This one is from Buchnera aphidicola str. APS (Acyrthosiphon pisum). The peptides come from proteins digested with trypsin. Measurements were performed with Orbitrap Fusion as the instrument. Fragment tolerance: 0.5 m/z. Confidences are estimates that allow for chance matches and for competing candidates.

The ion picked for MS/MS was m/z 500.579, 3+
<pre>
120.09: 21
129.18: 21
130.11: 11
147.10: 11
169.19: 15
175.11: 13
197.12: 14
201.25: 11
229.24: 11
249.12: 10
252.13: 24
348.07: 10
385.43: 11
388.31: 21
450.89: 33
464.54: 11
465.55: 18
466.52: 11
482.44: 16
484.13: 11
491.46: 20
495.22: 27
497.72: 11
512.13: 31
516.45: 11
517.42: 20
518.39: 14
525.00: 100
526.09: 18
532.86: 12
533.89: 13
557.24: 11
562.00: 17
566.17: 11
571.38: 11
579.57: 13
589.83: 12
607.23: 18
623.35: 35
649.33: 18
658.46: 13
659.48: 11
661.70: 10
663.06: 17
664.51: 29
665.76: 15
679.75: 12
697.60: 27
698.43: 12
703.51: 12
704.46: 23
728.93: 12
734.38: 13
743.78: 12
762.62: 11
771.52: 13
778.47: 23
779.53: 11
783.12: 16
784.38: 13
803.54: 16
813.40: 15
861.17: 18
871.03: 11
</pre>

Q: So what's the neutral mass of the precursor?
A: 1498.715 Da, calculated as (m/z − 1.00728) × 3.

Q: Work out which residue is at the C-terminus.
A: K, lysine.

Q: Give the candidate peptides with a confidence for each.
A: NHNEQVNFEAAVK - 99%

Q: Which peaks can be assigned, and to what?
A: F immonium 120.09, y1-H2O 129.18, y1 147.10, y2-NH3 229.24, b2 252.13, y4 388.31, b4 495.22, y5 517.42, b5 623.35, y6 664.51, y7 778.47, y7 M+1 779.53